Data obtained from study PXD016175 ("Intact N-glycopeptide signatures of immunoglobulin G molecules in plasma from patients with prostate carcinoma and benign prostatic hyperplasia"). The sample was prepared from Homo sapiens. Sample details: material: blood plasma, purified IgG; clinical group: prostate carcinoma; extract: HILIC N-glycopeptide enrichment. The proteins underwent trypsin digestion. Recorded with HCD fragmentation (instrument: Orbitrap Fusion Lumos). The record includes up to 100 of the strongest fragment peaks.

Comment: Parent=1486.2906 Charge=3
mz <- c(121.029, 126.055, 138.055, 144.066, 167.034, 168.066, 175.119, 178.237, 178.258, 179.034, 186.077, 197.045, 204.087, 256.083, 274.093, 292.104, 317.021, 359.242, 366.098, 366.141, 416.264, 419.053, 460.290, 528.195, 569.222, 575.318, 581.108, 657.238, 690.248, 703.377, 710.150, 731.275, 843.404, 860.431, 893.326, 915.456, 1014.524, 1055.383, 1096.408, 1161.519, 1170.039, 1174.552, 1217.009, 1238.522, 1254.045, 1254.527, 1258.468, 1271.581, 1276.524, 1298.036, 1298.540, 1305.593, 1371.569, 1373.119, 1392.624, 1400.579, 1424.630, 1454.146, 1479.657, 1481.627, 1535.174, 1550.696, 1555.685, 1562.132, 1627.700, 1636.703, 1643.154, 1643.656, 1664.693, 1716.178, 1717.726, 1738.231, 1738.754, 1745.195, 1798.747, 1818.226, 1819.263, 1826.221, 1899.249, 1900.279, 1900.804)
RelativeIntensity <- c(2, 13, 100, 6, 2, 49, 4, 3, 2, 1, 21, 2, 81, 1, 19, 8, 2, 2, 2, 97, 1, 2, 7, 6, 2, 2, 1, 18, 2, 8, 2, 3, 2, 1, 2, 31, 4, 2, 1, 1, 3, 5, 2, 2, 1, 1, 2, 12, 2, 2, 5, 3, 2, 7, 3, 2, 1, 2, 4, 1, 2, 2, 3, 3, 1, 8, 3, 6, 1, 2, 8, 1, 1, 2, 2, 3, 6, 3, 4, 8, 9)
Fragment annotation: 175.119 is y1, 359.242 is y3, 460.290 is y4, 575.318 is y5, 703.377 is y6, 915.456 is y8, 1014.524 is y9, 1174.552 is y10, 1305.593 is y11, 1392.624 is y12, 1479.657 is y13, 1550.696 is y14, 860.431 is b8, 1424.630 is b13, 1636.703 is b15, 843.404 is b8-NH3, 138.055 is ox HexNAc fragment, 144.066 is ox HexNAc fragment, 168.066 is ox HexNAc-2H2O, 186.077 is ox HexNAc-H2O, 204.087 is ox HexNAc, 274.093 is ox NeuAc-H2O, 292.104 is ox NeuAc, 366.141 is ox HexHexNAc, 528.195 is ox Hex2HexNAc, 657.238 is ox HexHexNAcNeuAc, 1170.039 is Y0++, 1271.581 is Y1++, 1373.119 is Y2++, 1454.146 is Y3++, 1535.174 is Y4++
What it could be:
  GLTFQQN(+2116.76)ASSMC(+57.02)VPDQDTAIR as its M+1 isotope, probability 90%
Intensity explained: 79%
Measured neutral mass: 4455.850 Da (M+1 peak)